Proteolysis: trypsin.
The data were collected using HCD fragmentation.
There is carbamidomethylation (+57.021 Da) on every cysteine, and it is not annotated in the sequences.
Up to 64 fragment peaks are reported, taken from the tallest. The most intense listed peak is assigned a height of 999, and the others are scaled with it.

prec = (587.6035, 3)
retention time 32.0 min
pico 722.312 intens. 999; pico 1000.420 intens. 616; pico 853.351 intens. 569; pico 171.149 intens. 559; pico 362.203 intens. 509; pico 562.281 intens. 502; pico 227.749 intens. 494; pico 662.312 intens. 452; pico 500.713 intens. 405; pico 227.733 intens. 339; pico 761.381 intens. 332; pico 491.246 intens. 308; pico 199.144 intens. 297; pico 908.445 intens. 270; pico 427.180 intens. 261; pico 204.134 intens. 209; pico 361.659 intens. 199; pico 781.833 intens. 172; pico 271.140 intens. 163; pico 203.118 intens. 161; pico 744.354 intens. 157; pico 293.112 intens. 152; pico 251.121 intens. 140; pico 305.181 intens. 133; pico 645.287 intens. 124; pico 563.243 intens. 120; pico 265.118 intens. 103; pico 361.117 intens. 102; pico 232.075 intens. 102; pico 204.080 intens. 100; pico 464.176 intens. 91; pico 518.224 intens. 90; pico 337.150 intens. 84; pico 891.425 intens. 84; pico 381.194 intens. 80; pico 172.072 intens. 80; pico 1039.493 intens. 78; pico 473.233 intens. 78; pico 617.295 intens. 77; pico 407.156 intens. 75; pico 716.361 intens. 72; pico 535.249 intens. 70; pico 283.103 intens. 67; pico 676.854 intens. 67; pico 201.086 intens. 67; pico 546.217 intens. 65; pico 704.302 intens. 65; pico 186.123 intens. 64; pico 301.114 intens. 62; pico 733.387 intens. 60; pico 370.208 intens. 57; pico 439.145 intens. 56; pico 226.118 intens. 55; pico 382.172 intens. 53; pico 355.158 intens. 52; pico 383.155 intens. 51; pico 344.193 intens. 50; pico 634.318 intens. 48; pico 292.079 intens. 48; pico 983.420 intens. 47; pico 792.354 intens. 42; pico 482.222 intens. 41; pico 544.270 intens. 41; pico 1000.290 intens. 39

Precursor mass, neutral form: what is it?
1759.789 Da, obtained as 3 × (m/z − 1.00728).

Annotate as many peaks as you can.
171.149: a2, 172.072: internal-NG, 186.123: y2-H2O, 199.144: b2, 201.086: internal-AE, 204.080: internal-CA-CO, 204.134: y2, 232.075: internal-CA, 265.118: internal-YE-CO, 271.140: internal-NGV, 283.103: internal-ENG-H2O, 292.079: internal-MC, 293.112: internal-YE, 301.114: internal-ENG, 305.181: y3, 344.193: b3-H2O, 361.117: internal-CAE, 361.659: y7^2+, 362.203: b3, 407.156: internal-YEN, 427.180: y8^2+, 439.145: internal-FMC, 464.176: internal-YENG, 473.233: b4-H2O, 491.246: b4, 500.713: y9^2+, 544.270: y6-H2O, 562.281: y6, 634.318: a6, 645.287: b6-NH3, 662.312: b6, 704.302: y7-H2O, 722.312: y7, 733.387: a7, 744.354: b7-NH3, 761.381: b7, 781.833: y14^2+, 853.351: y8, 891.425: b8-NH3, 908.445: b8, 1000.420: y9, 1039.493: b9

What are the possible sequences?
1. VVYENGVFMCAEGTGK (0.99)